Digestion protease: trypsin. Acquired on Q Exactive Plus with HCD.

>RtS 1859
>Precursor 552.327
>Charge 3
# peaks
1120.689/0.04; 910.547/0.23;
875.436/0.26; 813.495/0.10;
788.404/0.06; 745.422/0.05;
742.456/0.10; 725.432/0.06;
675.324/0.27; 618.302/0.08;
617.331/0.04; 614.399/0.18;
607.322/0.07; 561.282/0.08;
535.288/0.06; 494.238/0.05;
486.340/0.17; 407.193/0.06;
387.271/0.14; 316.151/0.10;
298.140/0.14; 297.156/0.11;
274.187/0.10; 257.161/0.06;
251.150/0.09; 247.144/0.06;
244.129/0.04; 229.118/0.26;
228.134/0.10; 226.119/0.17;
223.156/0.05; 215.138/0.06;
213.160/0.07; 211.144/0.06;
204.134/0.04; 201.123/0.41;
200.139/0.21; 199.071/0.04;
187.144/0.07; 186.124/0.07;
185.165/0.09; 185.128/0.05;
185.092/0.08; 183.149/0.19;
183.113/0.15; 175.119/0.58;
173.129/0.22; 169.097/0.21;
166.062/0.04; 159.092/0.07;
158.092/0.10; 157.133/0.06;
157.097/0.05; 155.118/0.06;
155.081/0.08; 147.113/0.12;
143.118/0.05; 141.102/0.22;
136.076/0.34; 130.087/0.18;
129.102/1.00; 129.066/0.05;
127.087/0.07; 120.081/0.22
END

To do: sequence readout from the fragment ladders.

A neutral mass of 1653.959 Da follows from the precursor at m/z 552.327 with charge 3+.

y series, C-terminal residue first, counted from water plus a proton (19.018):
y1 175.119: +156.101 = R
y2 274.187: +99.068 = V
y3 387.271: +113.084 = L/I
y4 486.340: +99.069 = V
y5 614.399: +128.059 = Q
y6 742.456: +128.057 = Q
y7 813.495: +71.039 = A
y8 910.547: +97.052 = P
y10 1120.689: +210.142 = maybe L/I + P; order not shown
Between the last y ion and the whole peptide (MH+): 534.28 = residues left unassigned

b-ion ladder, read starting at the N-terminus, from a single proton (1.007):
b? 407.193: +406.186 = residues left unassigned
b? 535.288: +128.095 = K
b? 745.422: +210.134 = maybe L/I + P; order not shown

Putting the steps together: <gap 406.186>K<gap 210.134>PAQQVLVR. This is not a full sequence. Any L could be I.

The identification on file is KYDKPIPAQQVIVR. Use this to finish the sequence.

Gap 406.186 -> KYD (406.185)
Gap 210.134 -> PI (210.137)
The whole peptide comes to 1653.957 Da, against 1653.959 measured.

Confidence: secure
Fragment matches:
* 175.12 = y1
* 274.19 = y2
* 387.27 = y3
* 486.34 = y4
* 614.40 = y5
* 742.46 = y6
* 813.50 = y7
* 910.55 = y8
* 1120.69 = y10
* 407.19 = b3
* 535.29 = b4
* 745.42 = b6
* 158.09 = y1-NH3
* 257.16 = y2-NH3
* 725.43 = y6-NH3
* 297.16 = internal PAQ
* 136.08 = imm Y